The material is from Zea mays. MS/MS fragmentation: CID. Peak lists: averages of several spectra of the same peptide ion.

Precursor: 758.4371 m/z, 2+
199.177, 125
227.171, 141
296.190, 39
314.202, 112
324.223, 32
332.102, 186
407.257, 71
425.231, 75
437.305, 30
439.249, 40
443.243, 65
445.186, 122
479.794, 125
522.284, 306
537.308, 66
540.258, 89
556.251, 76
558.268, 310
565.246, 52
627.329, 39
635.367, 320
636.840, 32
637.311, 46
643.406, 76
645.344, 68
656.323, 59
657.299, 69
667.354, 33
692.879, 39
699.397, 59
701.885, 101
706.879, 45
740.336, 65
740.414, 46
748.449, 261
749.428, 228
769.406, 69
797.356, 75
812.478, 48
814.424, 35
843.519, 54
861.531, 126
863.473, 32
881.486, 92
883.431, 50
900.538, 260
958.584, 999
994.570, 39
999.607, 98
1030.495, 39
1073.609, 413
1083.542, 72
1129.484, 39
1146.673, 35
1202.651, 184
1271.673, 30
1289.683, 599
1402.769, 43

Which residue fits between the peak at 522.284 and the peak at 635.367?
The two peaks differ by 113.083; this matches leucine or isoleucine (L/I), residue mass 113.084.

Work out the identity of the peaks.
407.257 (y3 +FLK), 522.284 (y4 +D), 635.367 (y5 +I), 748.449 (y6 +L), 861.531 (y7 +L), 958.584 (y8 +P), 479.794 (y8^2), 1073.609 (y9 +D), 537.308 (y9^2), 1202.651 (y10 +E), 1289.683 (y11 +S), 645.344 (y11^2), 1402.769 (y12 +L), 701.885 (y12^2), 227.171 (b2 +LL), 314.202 (b3 +S), 443.243 (b4 +E), 558.268 (b5 +D), 881.486 (b8 +PLL), 994.570 (b9 +I), 843.519 (y7-18), 1271.673 (y11-18), 692.879 (y12-18^2), 296.190 (b3-18), 425.231 (b4-18), 540.258 (b5-18), 637.311 (b6-18), 863.473 (b8-18), 199.177 (a2), 749.428 (parent-18^2), 324.223 (internal-PLL), 332.102 (internal-SED), 437.305 (internal-PLLI), 439.249 (internal-DPLL), 445.186 (internal-LSED), 699.397 (internal-PLLIDF)

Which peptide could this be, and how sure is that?
LLSEDPLLIDFLK (prob. 99%)

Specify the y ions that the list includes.
y3, y4, y5, y6, y7, y8, y9, y10, y11 and y12.

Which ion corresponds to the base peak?
m/z 958.584 = y8; the last 8 residues (PLLIDFLK), charge 1+.

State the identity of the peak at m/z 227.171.
The ion b2 gives the peak at m/z 227.171; it corresponds to the first 2 residues (LL), charge 1+.